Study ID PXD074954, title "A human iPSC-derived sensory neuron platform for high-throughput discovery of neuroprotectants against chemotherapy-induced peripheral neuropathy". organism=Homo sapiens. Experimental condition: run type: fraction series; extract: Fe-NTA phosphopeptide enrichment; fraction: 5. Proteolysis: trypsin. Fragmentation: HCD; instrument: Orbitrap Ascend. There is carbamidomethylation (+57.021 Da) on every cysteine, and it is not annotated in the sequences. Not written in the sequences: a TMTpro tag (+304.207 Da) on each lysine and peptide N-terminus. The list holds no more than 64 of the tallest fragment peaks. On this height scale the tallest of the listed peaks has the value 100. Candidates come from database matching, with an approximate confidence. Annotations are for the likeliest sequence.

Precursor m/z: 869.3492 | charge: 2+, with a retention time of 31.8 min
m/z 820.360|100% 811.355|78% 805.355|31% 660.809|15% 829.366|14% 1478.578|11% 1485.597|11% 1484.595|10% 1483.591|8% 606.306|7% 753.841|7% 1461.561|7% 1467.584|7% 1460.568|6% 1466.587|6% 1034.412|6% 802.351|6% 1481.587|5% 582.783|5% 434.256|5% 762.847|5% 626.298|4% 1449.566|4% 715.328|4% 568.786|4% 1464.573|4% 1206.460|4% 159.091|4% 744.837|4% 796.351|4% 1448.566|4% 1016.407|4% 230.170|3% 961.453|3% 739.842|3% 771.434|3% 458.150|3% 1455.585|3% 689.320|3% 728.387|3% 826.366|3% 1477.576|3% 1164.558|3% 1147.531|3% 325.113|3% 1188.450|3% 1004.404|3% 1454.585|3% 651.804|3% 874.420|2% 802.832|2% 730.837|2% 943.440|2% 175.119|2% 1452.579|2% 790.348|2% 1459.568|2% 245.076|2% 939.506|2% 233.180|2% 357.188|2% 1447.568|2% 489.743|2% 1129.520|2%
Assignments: 434.256 b1 +E; 606.306 b3 +GD; 489.743 b6²⁺ +RES; 1164.558 b7 +W; 582.783 b7²⁺; 626.298 b8²⁺ +S; 802.832 b11²⁺ +S(+79.97)GE; 245.076 y2-H2O; 1034.412 y9-H3PO4; 1206.460 y11-H3PO4; 874.420 b5-NH3; 961.453 b6-NH3; 1147.531 b7-NH3; 660.809 b9-H3PO4²⁺; 689.320 b10-H3PO4²⁺; 753.841 b11-H3PO4²⁺; 820.360 precursor-H3PO4²⁺; 159.091 imm W
Interpretation: EGDRESWSS(+79.97)GED
Confidence: highly likely, 90%
Could also be: EGDRESWS(+79.97)SGED [less likely, 5%]
These differ only in where the modification sits.
Mods: phosphorylation on S9
Elemental formula: C61[13C]7H102N17[15N]2O32P
Precursor error: -0.7 ppm
Share of listed intensity explained: 38%
Cleavages seen: 6 of 11
Protein: Nestin (NES, P48681)
Position in protein: 1610-1621
Neutral mass: 1736.684 Da
Residues whose order the peaks leave open: G2-D3, R4-S6, S9-E11